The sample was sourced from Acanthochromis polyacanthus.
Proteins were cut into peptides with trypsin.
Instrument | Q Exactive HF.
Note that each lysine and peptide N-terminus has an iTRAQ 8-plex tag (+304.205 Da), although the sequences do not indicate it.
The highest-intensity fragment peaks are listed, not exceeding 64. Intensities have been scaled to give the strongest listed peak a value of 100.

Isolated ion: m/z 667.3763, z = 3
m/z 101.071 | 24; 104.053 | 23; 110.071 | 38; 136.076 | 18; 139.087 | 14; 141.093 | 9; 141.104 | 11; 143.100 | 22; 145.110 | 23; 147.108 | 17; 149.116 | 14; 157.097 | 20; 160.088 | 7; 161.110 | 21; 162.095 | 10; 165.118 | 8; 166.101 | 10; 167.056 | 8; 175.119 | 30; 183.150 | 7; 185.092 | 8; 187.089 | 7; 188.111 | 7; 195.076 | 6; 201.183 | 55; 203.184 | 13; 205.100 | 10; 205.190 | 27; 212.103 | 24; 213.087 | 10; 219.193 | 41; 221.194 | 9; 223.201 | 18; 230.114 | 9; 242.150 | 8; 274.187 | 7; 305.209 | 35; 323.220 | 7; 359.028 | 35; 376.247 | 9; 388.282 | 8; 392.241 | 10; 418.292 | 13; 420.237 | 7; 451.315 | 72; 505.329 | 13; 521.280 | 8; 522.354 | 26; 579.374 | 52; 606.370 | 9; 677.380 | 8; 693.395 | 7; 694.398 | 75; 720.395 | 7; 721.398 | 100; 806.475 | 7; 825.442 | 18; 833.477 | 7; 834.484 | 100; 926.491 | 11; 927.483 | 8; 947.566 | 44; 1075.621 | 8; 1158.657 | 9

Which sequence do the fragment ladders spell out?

With a charge of 3+, the precursor at m/z 667.3763 amounts to 1999.107 Da as a neutral molecule.

y ions: C-terminus first, starting mass water plus a proton (19.018):
y1 451.315: +432.297 = K(+304.21)
y2 522.354: +71.039 = A
y3 579.374: +57.020 = G
Taking the last y ion from MH+ leaves 1420.74 = a gap, not read here

With a proton (1.007) as the starting point, the b ladder from the N-terminus reads:
b1 392.241: +391.234 = S with the terminal +304.21
b2 505.329: +113.088 = L/I
b3 606.370: +101.041 = T
b4 721.398: +115.028 = D
b5 834.484: +113.086 = L/I
b6 947.566: +113.082 = L/I
b7 1075.621: +128.055 = Q

The complement of y 579.374 lies 346.13 from b 1075.621: a gap, not read here

What the steps support is SLTDLLQ(346.13 Da)GAK; they leave the rest open. L is written for L/I.

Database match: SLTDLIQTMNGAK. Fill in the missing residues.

346.13 = TMN (calculated 346.131)
Calculated mass 1999.123 Da; observed 1999.107 Da.

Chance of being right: 90%
Marked peaks:
101.071 → imm. Q
104.053 → imm. M
305.209 → whole tag
392.241 → b1
451.315 → y1
505.329 → b2
522.354 → y2
579.374 → y3
606.370 → b3
721.398 → b4
834.484 → b5
947.566 → b6
1075.621 → b7
1158.657 → b8-H2O